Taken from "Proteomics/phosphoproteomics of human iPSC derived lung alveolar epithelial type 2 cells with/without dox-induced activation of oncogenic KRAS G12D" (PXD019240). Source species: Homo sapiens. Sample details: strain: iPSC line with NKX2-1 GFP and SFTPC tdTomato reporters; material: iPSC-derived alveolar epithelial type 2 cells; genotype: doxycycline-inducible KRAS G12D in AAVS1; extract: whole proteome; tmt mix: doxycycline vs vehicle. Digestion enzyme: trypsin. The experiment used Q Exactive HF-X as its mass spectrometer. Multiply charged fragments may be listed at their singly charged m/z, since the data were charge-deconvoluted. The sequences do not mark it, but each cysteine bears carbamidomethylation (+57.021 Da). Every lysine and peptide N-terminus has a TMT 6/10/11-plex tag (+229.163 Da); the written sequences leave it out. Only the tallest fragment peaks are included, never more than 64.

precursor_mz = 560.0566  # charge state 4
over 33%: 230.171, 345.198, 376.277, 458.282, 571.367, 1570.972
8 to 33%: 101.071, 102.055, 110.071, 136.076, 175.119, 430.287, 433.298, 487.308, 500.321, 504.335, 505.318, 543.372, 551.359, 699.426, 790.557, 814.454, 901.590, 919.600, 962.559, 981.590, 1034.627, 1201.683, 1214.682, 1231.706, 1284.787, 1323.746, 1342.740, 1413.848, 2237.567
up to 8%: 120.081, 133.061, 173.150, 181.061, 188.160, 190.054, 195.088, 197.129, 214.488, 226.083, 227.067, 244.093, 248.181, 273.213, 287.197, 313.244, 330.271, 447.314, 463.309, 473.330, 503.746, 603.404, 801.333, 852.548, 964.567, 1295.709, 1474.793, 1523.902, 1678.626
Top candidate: DLIQDQNM[Oxidation]DEKGK
Reliability: 99%
Modified residues: oxidation on M8
Monoisotopic mass: 2236.1978 Da
Mass error: -0.2 ppm
Intensity explained: 52%
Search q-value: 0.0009
From protein: Pinin (PNN, Q9H307)
Location: 127-139
Order taken from the database: N7-M8
Labelled peaks:
| m/z | ion |
|---|---|
| 376.277 | y1 |
| 433.298 | y2 |
| 790.557 | y3 |
| 919.600 | y4 |
| 1034.627 | y5 |
| 1295.709 | y7 |
| 345.198 | b1 |
| 458.282 | b2 |
| 571.367 | b3 |
| 699.426 | b4 |
| 814.454 | b5 |
| 901.590 | y4-H2O |
| 1231.706 | y7-CH4SO |
| 1474.793 | y9-CH4SO |
| 430.287 | a2 |
| 543.372 | a3 |
| 101.071 | imm. Q |
| 102.055 | imm. E |
| 230.171 | tag ion |